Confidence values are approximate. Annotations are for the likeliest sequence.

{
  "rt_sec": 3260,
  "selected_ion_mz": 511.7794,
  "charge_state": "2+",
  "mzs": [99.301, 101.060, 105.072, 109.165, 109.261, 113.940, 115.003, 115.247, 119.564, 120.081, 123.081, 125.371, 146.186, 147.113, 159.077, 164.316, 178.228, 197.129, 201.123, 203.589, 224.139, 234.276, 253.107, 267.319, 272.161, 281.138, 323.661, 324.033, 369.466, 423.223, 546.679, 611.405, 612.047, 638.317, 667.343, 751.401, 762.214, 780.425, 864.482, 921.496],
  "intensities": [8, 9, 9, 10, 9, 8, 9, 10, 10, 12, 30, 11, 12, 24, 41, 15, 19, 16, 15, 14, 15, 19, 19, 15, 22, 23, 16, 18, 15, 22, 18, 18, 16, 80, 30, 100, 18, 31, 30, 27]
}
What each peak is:
147.113: y1
423.223: y3
638.317: y5
751.401: y6
864.482: y7
921.496: y8
159.077: b2
272.161: b3
201.123: internal LS
120.081: F immonium
Suggested sequence: TGILSQFEK (prob. 99%)
Elemental formula: C46H75N11O15; Calculated mass: 1021.5444 Da; Intensity explained: 44%; Bonds covered: 6 of 8; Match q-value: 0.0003; Protein: Chloroquine resistance marker protein (PBANKA_1356800, A0A509AT10); Residues: 802-810; Organism: Plasmodium berghei; Order not shown by the fragments: S5-Q6, F7-E8

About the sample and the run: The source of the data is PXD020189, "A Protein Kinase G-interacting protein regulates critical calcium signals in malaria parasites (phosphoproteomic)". Species sampled: Plasmodium berghei ANKA. Proteins separated by SDS-PAGE, 180-220 kDa band excised, in-gel trypsin digestion, TiO2 then Fe-NTA phosphopeptide enrichment; nanoLC C18 90 min gradient, Orbitrap Fusion Lumos DDA with HCD. Protease used: trypsin. Measured on Orbitrap Fusion Lumos.